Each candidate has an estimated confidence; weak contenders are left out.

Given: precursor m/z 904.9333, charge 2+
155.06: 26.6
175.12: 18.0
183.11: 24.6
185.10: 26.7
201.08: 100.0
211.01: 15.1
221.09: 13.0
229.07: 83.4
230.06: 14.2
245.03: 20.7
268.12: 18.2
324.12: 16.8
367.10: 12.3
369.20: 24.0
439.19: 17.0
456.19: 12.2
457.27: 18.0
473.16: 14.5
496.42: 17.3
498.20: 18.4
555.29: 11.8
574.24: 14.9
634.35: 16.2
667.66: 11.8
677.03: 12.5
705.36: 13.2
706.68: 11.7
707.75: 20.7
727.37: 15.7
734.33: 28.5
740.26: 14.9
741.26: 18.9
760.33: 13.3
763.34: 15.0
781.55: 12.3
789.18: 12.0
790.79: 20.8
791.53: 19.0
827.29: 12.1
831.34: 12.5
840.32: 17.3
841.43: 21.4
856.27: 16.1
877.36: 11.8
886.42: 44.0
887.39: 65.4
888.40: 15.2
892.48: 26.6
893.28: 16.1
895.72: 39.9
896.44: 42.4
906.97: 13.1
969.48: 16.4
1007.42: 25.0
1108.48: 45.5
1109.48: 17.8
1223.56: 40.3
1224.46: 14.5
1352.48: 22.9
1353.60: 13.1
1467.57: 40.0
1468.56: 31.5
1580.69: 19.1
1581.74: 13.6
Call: EVLDEDTDEEK(+8)ETLK(+8)
Estimated probability: 99%
Chemical formula: C62[13C]12H121N13[15N]4O34
Theoretical neutral mass: 1807.8546 Da
Mass error: -1.4 ppm
Backbone bonds with an ion: 14 of 14
Protein match: Rab GTPase-activating protein 1 (RABGAP1, Q9Y3P9)
Location: 990-1004
Measured neutral mass: 1807.852 Da
Order not shown by the fragments: none
Peaks accounted for:
  155.06 y1
  201.08 a2
  211.01 b2-H2O
  229.07 b2
  268.12 y2
  324.12 b3-H2O
  369.20 y3
  439.19 b4-H2O
  457.27 b4
  498.20 y4
  634.35 y5
  677.03 y11^2+
  734.33 y12^2+
  763.34 y6
  790.79 y13^2+
  840.32 y14^2+
  892.48 y7
  893.28 y7 isotope
  895.72 precursor-H2O^2+
  1007.42 y8
  1108.48 y9
  1109.48 y9 isotope
  1223.56 y10
  1224.46 y10 isotope
  1352.48 y11
  1353.60 y11 isotope
  1467.57 y12
  1468.56 y12 isotope
  1580.69 y13
  1581.74 y13 isotope

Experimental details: Taxon: Homo sapiens. The data come from Orbitrap Fusion. Fragment tolerance: 0.5 m/z.